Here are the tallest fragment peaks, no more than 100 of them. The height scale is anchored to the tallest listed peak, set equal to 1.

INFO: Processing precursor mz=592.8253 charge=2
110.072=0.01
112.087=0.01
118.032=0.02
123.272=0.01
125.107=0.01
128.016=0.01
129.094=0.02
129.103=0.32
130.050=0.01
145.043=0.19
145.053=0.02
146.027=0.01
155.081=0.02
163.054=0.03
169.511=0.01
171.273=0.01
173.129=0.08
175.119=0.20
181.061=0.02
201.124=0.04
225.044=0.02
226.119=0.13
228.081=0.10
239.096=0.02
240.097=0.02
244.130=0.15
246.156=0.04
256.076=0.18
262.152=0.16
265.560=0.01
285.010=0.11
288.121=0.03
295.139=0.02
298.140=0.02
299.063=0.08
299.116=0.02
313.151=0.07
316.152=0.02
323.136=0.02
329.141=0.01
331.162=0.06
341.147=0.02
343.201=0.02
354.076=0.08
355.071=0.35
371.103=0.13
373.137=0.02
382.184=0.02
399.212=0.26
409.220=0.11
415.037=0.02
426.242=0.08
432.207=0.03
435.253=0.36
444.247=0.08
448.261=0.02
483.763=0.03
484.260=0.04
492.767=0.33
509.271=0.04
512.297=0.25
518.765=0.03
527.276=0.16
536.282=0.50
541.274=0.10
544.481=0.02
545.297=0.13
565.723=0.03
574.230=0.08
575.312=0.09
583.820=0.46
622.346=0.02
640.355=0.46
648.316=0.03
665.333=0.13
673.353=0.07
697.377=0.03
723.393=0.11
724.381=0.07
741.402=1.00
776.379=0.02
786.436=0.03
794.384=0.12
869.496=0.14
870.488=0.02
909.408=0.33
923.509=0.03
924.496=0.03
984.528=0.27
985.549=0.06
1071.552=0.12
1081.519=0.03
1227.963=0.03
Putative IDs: {"LSDKTQLHSR": 0.99}
Source protein: Fermitin family homolog 3 (FERMT3, Q86UX7)
Position in protein: 219-228
Species: Homo sapiens
Order taken from the database: none
Peak annotations:
imm(H)	110.072
imm(R-NH3)	112.087
a2	173.129
y1	175.119
b2	201.124
int DK	244.130
y2	262.152
b3-H2O	298.140
int SDK-H2O	313.151
b3	316.152
int SDK	331.162
int TQL	343.201
y3-NH3	382.184
y3	399.212
y7++	435.253
b4	444.247
y8-H2O++	483.763
y8-H2O++ isotope	484.260
y8++	492.767
y4	512.297
y9++	536.282
b5	545.297
p-H2O++	583.820
y5-H2O	622.346
y5	640.355
b6	673.353
y6-H2O	723.393
y6-NH3	724.381
y6	741.402
b7	786.436
y7	869.496
y8	984.528
y9	1071.552

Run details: Organism of origin: Homo sapiens. The fragmentation method was HCD.